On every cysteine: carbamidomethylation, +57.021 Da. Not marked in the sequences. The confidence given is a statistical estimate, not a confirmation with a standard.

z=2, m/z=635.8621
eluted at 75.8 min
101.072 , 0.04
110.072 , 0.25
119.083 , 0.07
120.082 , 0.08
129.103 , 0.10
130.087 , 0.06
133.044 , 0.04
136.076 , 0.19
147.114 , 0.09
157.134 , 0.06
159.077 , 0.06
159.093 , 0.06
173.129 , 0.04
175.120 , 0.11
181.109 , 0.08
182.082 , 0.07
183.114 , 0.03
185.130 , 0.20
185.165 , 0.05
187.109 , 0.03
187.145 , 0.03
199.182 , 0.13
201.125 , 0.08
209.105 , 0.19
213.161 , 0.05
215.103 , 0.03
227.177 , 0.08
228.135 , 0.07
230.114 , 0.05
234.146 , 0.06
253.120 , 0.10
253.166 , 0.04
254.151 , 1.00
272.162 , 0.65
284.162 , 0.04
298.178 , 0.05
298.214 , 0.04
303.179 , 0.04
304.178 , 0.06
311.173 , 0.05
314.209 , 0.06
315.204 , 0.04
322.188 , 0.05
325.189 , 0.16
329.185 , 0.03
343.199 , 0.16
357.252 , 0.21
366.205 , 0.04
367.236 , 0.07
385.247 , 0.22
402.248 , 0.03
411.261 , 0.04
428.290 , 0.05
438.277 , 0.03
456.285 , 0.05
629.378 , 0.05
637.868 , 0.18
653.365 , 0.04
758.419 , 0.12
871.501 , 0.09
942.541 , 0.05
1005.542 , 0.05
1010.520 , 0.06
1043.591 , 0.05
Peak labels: {"y1 +R": 175.120, "y3 +AG": 303.179, "y4 +V": 402.248, "y6 +QV": 629.378, "y7 +E": 758.419, "y8 +I": 871.501, "y9 +A": 942.541, "y10 +T": 1043.591, "b2 +LN": 228.135, "b3 +T": 329.185, "b3-H2O": 311.173, "Q immonium": 101.072}
Best candidate: LNTAIEQVVAGR
Probability: 90%
Close rivals: none found
Modified residues: none | Formula: C54H95N17O18 | Monoisotopic mass: 1269.7041 Da | Precursor error: +4.4 ppm | Cleavages seen: 8 of 11 | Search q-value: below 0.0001 | Organism: Candida albicans | Measured neutral mass: 1269.710 Da | Order not shown by the fragments: L1-N2, Q7-V8, A10-G11

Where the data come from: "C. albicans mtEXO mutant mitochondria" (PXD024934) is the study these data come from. The sample was obtained from Candida albicans. Experimental condition: material: isolated mitochondria; extract: FASP trypsin digest. Protease used: trypsin. Fragmentation was carried out by HCD, with LTQ Orbitrap Elite as the instrument.